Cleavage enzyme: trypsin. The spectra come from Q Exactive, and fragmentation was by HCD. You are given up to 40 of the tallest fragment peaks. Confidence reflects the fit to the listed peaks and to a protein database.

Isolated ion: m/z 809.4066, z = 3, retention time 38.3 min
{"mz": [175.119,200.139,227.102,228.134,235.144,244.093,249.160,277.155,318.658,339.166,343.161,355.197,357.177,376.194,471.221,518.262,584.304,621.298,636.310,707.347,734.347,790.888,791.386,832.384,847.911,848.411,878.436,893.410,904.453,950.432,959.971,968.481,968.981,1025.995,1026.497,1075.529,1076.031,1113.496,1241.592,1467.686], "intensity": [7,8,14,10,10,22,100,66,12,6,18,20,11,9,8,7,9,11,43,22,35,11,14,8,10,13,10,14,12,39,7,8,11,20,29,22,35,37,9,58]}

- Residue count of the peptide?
  22 residues.

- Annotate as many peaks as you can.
  175.119 (y1 +R) | 376.194 (y4 +GGS) | 636.310 (y6 +PY) | 318.658 (y6^2) | 707.347 (y7 +A) | 893.410 (y9 +GE) | 950.432 (y10 +G) | 1113.496 (y11 +Y) | 1241.592 (y12 +K) | 621.298 (y12^2) | 1467.686 (y14 +PE) | 734.347 (y14^2) | 790.888 (y15^2 +L) | 847.911 (y16^2 +N) | 904.453 (y17^2 +L) | 968.481 (y18^2 +Q) | 1075.529 (y20^2 +VD) | 277.155 (b2 +LY) | 959.971 (y18-17^2) | 249.160 (a2) | 200.139 (LN-28 internal) | 227.102 (PE internal) | 228.134 (LN internal) | 244.093 (DQ internal) | 343.161 (VDQ internal) | 355.197 (PEK internal) | 357.177 (DQL internal) | 471.221 (DQLN internal) | 518.262 (PEKY internal) | 791.386 (y15^2 isotope) | 848.411 (y16^2 isotope) | 968.981 (y18^2 isotope) | 1076.031 (y20^2 isotope)

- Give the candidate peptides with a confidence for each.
  LYVDQLNLPEKYGGEAPYGGSR [99%]

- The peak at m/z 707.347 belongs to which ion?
  m/z 707.347 = y7; the last 7 residues (APYGGSR), charge 1+.